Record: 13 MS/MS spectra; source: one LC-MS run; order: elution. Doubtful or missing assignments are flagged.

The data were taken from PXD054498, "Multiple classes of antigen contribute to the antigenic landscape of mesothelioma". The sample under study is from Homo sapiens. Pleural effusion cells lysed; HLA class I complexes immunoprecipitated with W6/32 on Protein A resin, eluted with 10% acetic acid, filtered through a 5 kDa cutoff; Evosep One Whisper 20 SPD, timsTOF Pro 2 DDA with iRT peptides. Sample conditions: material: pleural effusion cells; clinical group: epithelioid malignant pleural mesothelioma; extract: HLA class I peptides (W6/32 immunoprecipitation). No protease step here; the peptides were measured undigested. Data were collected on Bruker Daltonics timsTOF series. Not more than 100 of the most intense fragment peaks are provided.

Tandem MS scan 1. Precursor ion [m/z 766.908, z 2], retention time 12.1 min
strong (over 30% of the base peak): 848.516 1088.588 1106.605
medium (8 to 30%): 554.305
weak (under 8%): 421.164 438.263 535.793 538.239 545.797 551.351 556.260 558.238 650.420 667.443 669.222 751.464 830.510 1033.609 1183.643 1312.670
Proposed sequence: no peptide assigned
Neutral mass: 1531.801 Da

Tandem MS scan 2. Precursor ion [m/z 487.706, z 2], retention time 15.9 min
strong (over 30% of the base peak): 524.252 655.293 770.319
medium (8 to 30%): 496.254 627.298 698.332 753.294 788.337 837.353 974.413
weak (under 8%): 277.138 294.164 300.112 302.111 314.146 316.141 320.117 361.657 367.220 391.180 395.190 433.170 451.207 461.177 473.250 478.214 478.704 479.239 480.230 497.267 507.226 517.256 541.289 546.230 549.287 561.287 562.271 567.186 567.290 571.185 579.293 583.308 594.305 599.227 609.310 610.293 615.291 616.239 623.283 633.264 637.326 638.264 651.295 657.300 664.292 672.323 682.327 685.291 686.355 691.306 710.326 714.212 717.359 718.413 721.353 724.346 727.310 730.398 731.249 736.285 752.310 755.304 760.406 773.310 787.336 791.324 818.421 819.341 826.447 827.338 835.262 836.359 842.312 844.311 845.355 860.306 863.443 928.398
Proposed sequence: HRTEMDW, probability 0.85
Share of listed intensity explained: 61%
Neutral mass: 973.397 Da
Peak labels: 277.138: b2-NH3, 294.164: b2, 302.111: y2-H2O, 320.117: y2, 367.220: a3, 478.704: precursor-H2O^2, 496.254: a4, 507.226: b4-NH3, 524.252: b4, 627.298: a5, 638.264: b5-NH3, 655.293: b5, 752.310: b6-H2O, 753.294: b6-NH3, 770.319: b6, 819.341: y6-H2O, 837.353: y6, 974.413: precursor

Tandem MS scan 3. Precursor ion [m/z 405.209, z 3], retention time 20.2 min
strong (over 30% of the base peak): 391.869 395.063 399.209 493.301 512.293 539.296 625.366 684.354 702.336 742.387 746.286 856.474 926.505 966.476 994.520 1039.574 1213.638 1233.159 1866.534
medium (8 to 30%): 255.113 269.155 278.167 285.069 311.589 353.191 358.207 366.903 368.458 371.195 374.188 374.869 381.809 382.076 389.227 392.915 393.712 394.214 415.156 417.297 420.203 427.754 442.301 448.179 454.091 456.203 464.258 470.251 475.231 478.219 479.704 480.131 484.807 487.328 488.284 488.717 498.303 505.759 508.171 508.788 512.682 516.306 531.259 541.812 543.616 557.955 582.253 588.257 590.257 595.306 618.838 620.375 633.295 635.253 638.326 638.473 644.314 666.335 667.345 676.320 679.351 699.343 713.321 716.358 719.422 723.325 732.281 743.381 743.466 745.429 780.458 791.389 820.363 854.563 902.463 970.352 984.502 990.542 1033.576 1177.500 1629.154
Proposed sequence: unknown
Neutral mass: 1212.605 Da

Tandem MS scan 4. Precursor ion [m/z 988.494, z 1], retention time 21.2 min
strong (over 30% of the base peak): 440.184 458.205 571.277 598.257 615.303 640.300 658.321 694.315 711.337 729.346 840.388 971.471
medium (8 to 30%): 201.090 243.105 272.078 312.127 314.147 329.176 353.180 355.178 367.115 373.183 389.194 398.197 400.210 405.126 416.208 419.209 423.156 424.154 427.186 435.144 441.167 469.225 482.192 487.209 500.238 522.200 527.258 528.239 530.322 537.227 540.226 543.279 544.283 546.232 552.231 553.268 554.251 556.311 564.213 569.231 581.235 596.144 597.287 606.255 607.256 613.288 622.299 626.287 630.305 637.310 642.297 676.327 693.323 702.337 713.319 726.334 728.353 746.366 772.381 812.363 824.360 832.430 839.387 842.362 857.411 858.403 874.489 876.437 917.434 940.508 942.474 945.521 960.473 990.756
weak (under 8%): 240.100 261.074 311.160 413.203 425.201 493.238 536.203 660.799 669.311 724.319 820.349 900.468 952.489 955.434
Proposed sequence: NQSQLSAQL, probability 0.95
Share of listed intensity explained: 39%
Neutral mass: 987.487 Da
Peak labels: 243.105: b2, 329.176: int(SQL), 400.210: y4-H2O, 416.208: int(SQLS), 440.184: b4-H2O, 441.167: b4-NH3, 458.205: b4, 553.268: b5-H2O, 554.251: b5-NH3, 571.277: b5, 640.300: b6-H2O, 658.321: b6, 711.337: b7-H2O, 729.346: b7, 839.387: b8-H2O, 840.388: b8-NH3, 857.411: b8, 858.403: b8 isotope, 874.489: y8, 971.471: precursor-NH3

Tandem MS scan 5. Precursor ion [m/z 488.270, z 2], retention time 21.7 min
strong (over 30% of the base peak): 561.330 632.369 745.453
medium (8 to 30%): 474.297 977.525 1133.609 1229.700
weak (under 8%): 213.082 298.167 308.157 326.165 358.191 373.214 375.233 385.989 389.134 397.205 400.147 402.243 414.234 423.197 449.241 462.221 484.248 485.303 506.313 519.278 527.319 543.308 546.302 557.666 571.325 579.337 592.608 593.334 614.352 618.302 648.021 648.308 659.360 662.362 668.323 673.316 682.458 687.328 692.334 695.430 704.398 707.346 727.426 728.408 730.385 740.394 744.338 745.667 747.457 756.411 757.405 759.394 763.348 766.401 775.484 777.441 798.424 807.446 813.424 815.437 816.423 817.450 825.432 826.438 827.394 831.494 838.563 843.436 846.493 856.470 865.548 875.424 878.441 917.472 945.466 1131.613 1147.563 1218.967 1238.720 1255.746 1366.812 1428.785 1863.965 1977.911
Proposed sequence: ETIASVRSL, probability 0.99
Share of listed intensity explained: 55%
Neutral mass: 974.525 Da
Peak labels: 213.082: b2-H2O, 326.165: b3-H2O, 375.233: y3, 397.205: b4-H2O, 474.297: y4, 484.248: b5-H2O, 543.308: y5-H2O, 561.330: y5, 614.352: y6-H2O, 632.369: y6, 727.426: y7-H2O, 728.408: y7-NH3, 740.394: b7-NH3, 745.453: y7, 757.405: b7, 826.438: b8-H2O, 846.493: y8

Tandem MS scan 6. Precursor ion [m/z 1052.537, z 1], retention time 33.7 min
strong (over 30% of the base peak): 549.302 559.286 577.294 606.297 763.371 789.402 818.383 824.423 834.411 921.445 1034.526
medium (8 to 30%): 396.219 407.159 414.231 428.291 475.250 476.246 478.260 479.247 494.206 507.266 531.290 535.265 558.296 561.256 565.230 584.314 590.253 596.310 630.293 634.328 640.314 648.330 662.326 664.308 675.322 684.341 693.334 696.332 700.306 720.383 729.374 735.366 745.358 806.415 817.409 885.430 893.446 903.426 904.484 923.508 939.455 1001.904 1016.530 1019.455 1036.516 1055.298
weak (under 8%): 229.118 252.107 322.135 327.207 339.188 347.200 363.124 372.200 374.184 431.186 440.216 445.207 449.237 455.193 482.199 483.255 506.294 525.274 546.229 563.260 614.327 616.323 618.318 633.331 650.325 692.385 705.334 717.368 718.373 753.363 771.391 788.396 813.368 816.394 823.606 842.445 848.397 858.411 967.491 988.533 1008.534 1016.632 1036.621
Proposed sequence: EVKGYWASL, probability 0.98
Share of listed intensity explained: 46%
Neutral mass: 1051.530 Da
Peak labels: 229.118: b2, 396.219: b4-H2O, 414.231: b4, 476.246: y4, 535.265: int(KGYW), 549.302: a5, 559.286: b5-H2O, 577.294: b5, 696.332: y6, 745.358: b6-H2O, 763.371: b6, 806.415: y7-H2O, 816.394: b7-H2O, 824.423: y7, 834.411: b7, 893.446: a8, 903.426: b8-H2O, 921.445: b8, 923.508: y8, 1034.526: precursor-H2O

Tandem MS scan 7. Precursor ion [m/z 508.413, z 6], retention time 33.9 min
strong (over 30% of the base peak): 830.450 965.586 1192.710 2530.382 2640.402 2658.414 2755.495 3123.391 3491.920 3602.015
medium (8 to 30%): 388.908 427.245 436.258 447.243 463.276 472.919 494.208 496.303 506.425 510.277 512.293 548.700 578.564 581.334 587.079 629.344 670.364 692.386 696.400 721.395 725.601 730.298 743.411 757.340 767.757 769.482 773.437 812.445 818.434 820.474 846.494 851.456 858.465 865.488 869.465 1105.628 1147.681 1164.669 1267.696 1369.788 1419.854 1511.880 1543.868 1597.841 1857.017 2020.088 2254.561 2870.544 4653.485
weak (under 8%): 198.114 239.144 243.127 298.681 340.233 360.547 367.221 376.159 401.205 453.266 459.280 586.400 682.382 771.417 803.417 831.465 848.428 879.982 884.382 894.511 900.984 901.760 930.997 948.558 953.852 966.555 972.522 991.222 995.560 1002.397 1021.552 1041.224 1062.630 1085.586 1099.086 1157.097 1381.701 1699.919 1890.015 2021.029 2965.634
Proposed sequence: no reliable match
Neutral mass: 3044.434 Da

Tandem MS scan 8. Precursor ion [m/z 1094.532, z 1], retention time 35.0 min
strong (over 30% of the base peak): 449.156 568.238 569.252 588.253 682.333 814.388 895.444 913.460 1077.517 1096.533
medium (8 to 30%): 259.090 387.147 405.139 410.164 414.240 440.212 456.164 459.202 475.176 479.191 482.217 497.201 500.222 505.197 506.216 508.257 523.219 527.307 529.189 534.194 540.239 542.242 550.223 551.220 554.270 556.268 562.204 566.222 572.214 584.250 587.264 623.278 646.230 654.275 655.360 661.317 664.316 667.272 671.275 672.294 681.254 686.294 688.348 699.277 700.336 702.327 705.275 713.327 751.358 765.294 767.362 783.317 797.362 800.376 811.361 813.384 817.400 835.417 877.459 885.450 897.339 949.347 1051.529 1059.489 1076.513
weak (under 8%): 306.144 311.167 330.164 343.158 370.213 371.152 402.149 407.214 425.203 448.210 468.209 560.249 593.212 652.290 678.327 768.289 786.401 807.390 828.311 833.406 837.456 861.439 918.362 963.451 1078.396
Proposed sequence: EEQLSINVY, probability 0.95
Share of listed intensity explained: 32%
Neutral mass: 1093.525 Da
Peak labels: 259.090: b2, 387.147: b3, 482.217: b4-H2O, 500.222: b4, 508.257: y4, 569.252: b5-H2O, 587.264: b5, 682.333: b6-H2O, 700.336: b6, 786.401: a7, 797.362: b7-NH3, 814.388: b7, 885.450: a8, 895.444: b8-H2O, 913.460: b8, 1076.513: precursor-H2O, 1077.517: precursor-NH3

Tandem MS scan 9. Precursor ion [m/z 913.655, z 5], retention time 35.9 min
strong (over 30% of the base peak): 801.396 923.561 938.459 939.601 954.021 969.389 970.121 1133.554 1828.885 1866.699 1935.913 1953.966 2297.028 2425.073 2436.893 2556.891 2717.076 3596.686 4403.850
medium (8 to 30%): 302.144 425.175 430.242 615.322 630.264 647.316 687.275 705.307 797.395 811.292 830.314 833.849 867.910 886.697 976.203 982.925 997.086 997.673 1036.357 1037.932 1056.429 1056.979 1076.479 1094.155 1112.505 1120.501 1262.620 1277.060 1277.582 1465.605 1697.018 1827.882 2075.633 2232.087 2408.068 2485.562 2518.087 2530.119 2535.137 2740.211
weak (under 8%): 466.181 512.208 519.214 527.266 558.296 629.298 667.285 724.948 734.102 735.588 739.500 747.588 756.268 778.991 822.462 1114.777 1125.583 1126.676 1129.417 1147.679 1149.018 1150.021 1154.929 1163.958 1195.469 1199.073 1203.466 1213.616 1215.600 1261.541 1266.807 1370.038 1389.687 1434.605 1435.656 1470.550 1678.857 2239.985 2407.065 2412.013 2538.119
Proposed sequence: no confident match
Neutral mass: 4563.239 Da

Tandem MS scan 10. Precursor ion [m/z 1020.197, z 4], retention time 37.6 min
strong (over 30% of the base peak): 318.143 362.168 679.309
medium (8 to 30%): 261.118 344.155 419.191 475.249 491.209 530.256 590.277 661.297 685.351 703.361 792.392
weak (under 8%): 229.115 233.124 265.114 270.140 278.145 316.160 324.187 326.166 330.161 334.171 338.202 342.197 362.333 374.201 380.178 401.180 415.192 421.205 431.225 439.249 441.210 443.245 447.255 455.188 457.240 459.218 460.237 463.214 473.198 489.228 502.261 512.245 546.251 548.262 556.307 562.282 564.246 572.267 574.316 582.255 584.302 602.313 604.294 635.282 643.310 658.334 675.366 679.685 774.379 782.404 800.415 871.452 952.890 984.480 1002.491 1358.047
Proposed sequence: not identified
Neutral mass: 4076.759 Da
Several fragments fit a peptide of similar m/z: EVIPYTPAM [z=1] - 229.115: b2, 318.143: y3, 342.197: b3, 419.191: y4, 439.249: b4, 582.255: y5, 602.313: b5, 679.309: y6, 703.361: b6, 792.392: y7, 800.415: b7, 871.452: b8

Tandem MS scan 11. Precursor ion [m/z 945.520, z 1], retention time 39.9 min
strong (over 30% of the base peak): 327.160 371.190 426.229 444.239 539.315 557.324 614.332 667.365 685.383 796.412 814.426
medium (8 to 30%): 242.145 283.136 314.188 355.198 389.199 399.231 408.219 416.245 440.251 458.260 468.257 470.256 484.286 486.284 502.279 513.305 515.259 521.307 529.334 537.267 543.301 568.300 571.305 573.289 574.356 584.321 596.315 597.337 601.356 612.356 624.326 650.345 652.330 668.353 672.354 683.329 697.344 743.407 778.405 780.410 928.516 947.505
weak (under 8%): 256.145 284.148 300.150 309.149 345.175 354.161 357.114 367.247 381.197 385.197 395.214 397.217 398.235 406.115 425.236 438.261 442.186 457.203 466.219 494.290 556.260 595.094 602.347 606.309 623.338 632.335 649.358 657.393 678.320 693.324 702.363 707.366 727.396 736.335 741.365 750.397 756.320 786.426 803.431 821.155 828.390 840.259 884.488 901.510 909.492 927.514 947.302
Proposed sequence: EKSVIQEI, probability 0.90
Share of listed intensity explained: 49%
Neutral mass: 944.513 Da
Peak labels: 242.145: int(IQ), 345.175: b3, 371.190: y3-H2O, 389.199: y3, 416.245: a4, 426.229: b4-H2O, 444.239: b4, 470.256: int(VIQE), 502.279: y4, 529.334: a5, 539.315: b5-H2O, 557.324: b5, 584.321: y5-NH3, 601.356: y5, 657.393: a6, 667.365: b6-H2O, 668.353: b6-NH3, 685.383: b6, 786.426: a7, 796.412: b7-H2O, 814.426: b7, 927.514: precursor-H2O

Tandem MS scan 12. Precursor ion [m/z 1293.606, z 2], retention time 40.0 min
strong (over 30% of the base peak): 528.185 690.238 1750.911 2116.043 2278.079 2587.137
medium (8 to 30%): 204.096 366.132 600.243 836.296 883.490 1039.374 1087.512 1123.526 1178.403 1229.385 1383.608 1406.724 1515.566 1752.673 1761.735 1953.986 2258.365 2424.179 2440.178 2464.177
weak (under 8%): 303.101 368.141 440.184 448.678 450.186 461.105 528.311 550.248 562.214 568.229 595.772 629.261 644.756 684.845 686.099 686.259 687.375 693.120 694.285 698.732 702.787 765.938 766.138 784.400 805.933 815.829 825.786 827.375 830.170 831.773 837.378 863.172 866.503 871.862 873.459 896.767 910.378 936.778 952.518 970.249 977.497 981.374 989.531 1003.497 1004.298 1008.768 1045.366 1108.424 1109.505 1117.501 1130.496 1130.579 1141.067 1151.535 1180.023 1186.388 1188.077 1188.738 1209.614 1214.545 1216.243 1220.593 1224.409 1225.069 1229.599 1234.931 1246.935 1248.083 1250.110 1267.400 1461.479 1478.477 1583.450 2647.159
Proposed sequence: no peptide assigned
Neutral mass: 2585.197 Da

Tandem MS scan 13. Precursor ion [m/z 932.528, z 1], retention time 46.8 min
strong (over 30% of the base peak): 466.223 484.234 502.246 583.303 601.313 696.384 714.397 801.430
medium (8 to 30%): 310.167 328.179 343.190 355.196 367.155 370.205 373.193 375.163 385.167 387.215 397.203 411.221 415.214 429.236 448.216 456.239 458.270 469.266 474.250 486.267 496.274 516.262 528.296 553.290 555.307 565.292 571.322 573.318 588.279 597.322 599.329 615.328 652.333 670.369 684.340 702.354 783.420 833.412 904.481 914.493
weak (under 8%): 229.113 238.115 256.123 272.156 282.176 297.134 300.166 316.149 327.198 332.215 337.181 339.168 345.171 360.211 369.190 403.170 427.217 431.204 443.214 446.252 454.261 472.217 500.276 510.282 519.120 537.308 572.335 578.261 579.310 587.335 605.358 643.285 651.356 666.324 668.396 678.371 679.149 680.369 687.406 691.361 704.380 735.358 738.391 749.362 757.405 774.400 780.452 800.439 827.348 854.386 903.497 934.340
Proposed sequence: EVVSSVLSL, probability 0.95
Share of listed intensity explained: 42%
Neutral mass: 931.521 Da
Peak labels: 229.113: b2, 328.179: b3, 332.215: y3, 387.215: a4, 397.203: b4-H2O, 415.214: b4, 474.250: a5, 484.234: b5-H2O, 502.246: b5, 573.318: a6, 583.303: b6-H2O, 587.335: y6-H2O, 601.313: b6, 696.384: b7-H2O, 714.397: b7, 783.420: b8-H2O, 801.430: b8